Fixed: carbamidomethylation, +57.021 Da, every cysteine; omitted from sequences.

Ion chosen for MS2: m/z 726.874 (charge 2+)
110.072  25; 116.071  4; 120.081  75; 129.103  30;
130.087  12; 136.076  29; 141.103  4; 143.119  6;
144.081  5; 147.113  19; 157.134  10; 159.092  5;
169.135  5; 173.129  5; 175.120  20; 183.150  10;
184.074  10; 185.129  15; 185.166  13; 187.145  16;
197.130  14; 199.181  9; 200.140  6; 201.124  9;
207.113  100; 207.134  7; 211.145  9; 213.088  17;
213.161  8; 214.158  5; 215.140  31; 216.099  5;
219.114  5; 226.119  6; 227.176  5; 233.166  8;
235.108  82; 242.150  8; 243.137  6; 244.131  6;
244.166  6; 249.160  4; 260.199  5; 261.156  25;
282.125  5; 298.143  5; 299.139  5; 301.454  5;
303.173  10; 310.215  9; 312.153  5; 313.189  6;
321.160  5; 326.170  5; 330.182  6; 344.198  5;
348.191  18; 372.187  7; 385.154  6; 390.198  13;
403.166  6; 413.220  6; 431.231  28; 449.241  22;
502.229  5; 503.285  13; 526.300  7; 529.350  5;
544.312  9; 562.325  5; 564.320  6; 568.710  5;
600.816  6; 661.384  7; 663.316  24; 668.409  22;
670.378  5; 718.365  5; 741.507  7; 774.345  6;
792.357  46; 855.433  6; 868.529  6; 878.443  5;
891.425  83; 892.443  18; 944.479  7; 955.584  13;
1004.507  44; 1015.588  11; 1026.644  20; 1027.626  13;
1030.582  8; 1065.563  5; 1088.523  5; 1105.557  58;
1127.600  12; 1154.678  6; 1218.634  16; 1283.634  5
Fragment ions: 120.081 (immonium F), 129.103 (y1-H2O), 130.087 (y1-NH3), 147.113 (y1), 185.166 (internal LV-CO), 187.145 (internal LT-CO), 197.130 (internal LT-H2O), 207.113 (a2), 213.161 (internal LV), 215.140 (internal LT), 235.108 (b2), 243.137 (internal LE), 244.131 (y2-NH3), 261.156 (y2), 330.182 (b3-H2O), 348.191 (b3), 372.187 (y3-H2O), 385.154 (internal ECL-H2O), 390.198 (y3), 403.166 (internal ECL), 431.231 (b4-H2O), 449.241 (b4), 503.285 (y4), 544.312 (b5-H2O), 562.325 (b5), 600.816 (y10-H2O 2+), 661.384 (b6), 663.316 (y5), 718.365 (prec-NH3 2+), 774.345 (y6-H2O), 792.357 (y6), 891.425 (y7), 1004.507 (y8), 1088.523 (y9-NH3), 1105.557 (y9), 1218.634 (y10)
Rank 1: SFLTLVECLENK 99%
Modifications: only the fixed ones
Calculated mass: 1451.7330 Da
Matched intensity: 62%
Cleavages seen: 10 of 11
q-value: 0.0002
Protein's organism: Danio rerio

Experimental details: Material from Danio rerio was analysed. Recorded for this sample: material: gastrointestinal tract. Digestion was done with trypsin. The instrument was Q Exactive HF, and the fragmentation method was HCD.